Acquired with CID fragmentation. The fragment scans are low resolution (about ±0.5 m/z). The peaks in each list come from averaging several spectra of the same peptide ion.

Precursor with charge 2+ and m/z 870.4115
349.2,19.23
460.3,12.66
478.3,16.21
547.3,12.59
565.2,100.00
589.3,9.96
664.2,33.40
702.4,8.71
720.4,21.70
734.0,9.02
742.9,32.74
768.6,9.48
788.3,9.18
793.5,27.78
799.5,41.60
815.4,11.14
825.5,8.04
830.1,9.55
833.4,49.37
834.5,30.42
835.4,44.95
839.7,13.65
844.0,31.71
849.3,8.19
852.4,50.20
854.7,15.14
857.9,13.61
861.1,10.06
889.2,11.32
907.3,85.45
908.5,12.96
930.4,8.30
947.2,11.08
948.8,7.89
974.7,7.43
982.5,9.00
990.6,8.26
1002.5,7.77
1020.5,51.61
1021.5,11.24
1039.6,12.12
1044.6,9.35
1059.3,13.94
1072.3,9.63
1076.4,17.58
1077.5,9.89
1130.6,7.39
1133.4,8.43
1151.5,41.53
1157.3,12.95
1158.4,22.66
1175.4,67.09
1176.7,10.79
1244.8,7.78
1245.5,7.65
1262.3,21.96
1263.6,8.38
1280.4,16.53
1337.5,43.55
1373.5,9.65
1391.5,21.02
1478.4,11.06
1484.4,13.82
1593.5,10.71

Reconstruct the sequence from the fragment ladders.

The precursor at m/z 870.4115, charge 2+, has a neutral mass of 1738.808 Da.

y series, C-terminal residue first, counted from water plus a proton (19.018):
y? 349.2: +330.2 = a gap (residues unknown)
y? 478.3: +129.1 = E
y? 565.2: +86.9 = S
y? 664.2: +99.0 = V
y? 793.5: +129.3 = E
y? 907.3: +113.8 = N
y? 1020.5: +113.2 = L/I
y? 1151.5: +131.0 = M
y? 1280.4: +128.9 = E
y? 1337.5: +57.1 = G
y? 1484.4: +146.9 = F
How far from the last y ion to MH+? 255.4 = a gap that fits R + V (order open)

The b series is read from the N-terminus and starts from a proton (1.007):
b? 460.3: +459.3 = a gap (residues unknown)
b? 589.3: +129.0 = E
b? 720.4: +131.1 = M
b? 833.4: +113.0 = L/I
b? 1076.4: +243.0 = a gap that fits D + K/Q, or E + N, or G + W, or R + S (order open)
b? 1175.4: +99.0 = V
b? 1391.5: +216.1 = a gap that fits C + L/I, or D + T, or E + S (order open)
b? 1593.5: +202.0 = a gap that fits A + M, or C + V, or D + S, or T + T (order open)
What remains between the final b ion and the whole peptide (MH+, less water)? 128.3 = K/Q

Result: [gap 255.4]FGEMLNEVSE[gap 202.0](K/Q), incomplete where a mass is shown. L stands for leucine or isoleucine, which have the same mass.

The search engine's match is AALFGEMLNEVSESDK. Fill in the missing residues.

255.4 = AAL (calculated 255.158)
202.0 = SD (calculated 202.059)
Peptide mass: 1738.808 Da (calculated).

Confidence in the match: almost certain, 99%
What each peak is:
  565.2 y5
  907.3 y8
  1175.4 b11
  1020.5 y9
  833.4 b8
  1337.5 y12
  799.5 y14++
  1151.5 y10
  664.2 y6
  742.9 y13++
  834.5 b8 isotope
  793.5 y7
  1158.4 b11-NH3
  720.4 b7
  1391.5 b13
  349.2 y3
  1076.4 b10
  1280.4 y11
  478.3 y4
  1059.3 b10-NH3
  1484.4 y13
  460.3 b5
  1021.5 y9 isotope
  815.4 b8-H2O
  1593.5 b15
  589.3 b6
  1077.5 b10 isotope
  1373.5 b13-H2O
  702.4 b7-H2O
  1133.4 y10-H2O
  930.4 b9-NH3
  1244.8 b12-H2O
  1002.5 y9-H2O
  1245.5 b12-NH3